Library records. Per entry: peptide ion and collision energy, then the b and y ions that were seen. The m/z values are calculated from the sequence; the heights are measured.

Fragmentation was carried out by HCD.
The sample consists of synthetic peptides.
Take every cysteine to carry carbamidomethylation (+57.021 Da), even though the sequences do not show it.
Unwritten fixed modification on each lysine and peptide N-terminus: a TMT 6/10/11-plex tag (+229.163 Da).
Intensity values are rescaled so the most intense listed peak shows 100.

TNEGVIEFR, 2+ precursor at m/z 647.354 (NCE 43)
175.119 73 y1
322.187 100 y2
331.218 16 b1
445.261 13 b2
451.230 5 y3
564.314 3 y4
574.303 13 b3
631.325 46 b4
663.382 1 y5
720.404 14 y6
730.393 37 b5
843.477 9 b6
849.446 3 y7
963.489 4 y8
972.520 5 b7

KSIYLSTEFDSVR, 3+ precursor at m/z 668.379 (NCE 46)
175.119 83 y1
274.187 11 y2
294.218 22 b1++
337.734 69 b2++
361.219 100 y3
394.276 58 b3++
475.807 63 b4++
476.246 8 y4
532.349 28 b5++
575.865 25 b6++
587.428 15 b1
623.315 20 y5
626.389 8 b7++
674.460 15 b2
690.911 9 b8++
752.357 8 y6
787.544 10 b3
821.958 3 b10++
853.405 8 y7
940.437 18 y8
950.608 9 b4
1053.521 10 y9
1063.692 2 b5
1150.724 1 b6
1216.584 6 y10
1329.668 1 y11
1416.701 4 y12

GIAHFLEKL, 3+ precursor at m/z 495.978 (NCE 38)
287.192 3 b1
304.690 65 b4++
378.224 15 b5++
400.276 19 b2
434.766 4 b6++
471.313 100 b3
489.360 23 y2
499.287 3 b7++
608.372 33 b4
618.402 40 y3
731.486 33 y4
755.440 2 b5
878.555 14 y5

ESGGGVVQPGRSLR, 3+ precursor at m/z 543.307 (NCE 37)
175.119 67 y1
266.172 1 y4++
288.203 4 y2
343.209 26 y6++
359.213 21 b1
375.235 12 y3
407.238 8 y7++
446.245 5 b2
456.772 8 y8++
503.266 3 b3
506.307 2 y9++
534.817 2 y10++
560.288 9 b4
563.328 4 y11++
588.358 3 y5
591.839 9 y12++
617.309 87 b5
627.344 10 b11++
635.355 38 y13++
670.860 9 b12++
685.410 25 y6
716.378 100 b6
727.402 19 b13++
813.469 4 y7
815.446 32 b7
912.537 2 y8
943.505 8 b8
1253.680 2 b11

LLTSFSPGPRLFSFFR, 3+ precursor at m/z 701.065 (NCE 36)
175.119 85 y1
322.187 6 y2
343.254 53 b1
456.338 30 b2
469.256 5 y3
535.301 4 y8++
556.288 12 y4
557.386 22 b3
563.811 2 y9++
612.338 19 y10++
643.377 11 b10++
644.418 54 b4
655.854 5 y11++
699.919 2 b11++
703.356 18 y5
729.388 5 y12++
772.904 12 y13++
773.453 18 b12++
791.486 34 b5
816.440 22 y6
816.969 30 b13++
823.428 25 y14++
878.518 50 b6
879.970 46 y15++
890.503 42 b14++
964.038 29 b15++
972.541 100 y7
1032.593 8 b8
1069.594 2 y8
1223.668 3 y10
1457.769 1 y12

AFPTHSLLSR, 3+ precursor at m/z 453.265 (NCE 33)
175.119 13 y1
262.151 6 y2
301.207 21 b1
356.709 24 y6++
375.235 18 y3
392.221 11 b5++
407.233 1 y7++
435.737 14 b6++
448.276 89 b2
455.759 4 y8++
488.319 31 y4
492.279 2 b7++
529.293 2 y9++
545.328 7 b3
575.351 100 y5
592.337 1 b9++
646.376 56 b4
712.410 21 y6
813.458 5 y7
910.510 2 y8

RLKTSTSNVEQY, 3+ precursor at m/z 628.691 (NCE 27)
182.081 16 y1
310.140 10 y2
439.182 1 y3
573.374 1 b6++
616.890 2 b7++
673.911 37 b8++
723.446 33 b9++
787.967 100 b10++
851.996 29 b11++

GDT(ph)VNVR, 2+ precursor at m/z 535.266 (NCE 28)
175.119 47 y1
274.187 29 y2
388.230 29 y3
402.219 40 b2
487.299 100 y4
583.233 19 b3
668.313 5 y5
682.301 5 b4
796.344 24 b5
895.412 19 b6

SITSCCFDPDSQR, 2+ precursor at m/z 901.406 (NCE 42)
175.119 52 y1
303.178 7 y2
317.202 65 b1
390.210 100 y3
430.286 27 b2
505.237 3 y4
531.334 18 b3
602.289 94 y5
618.366 8 b4
778.397 5 b5
938.427 3 b6
1200.523 4 b8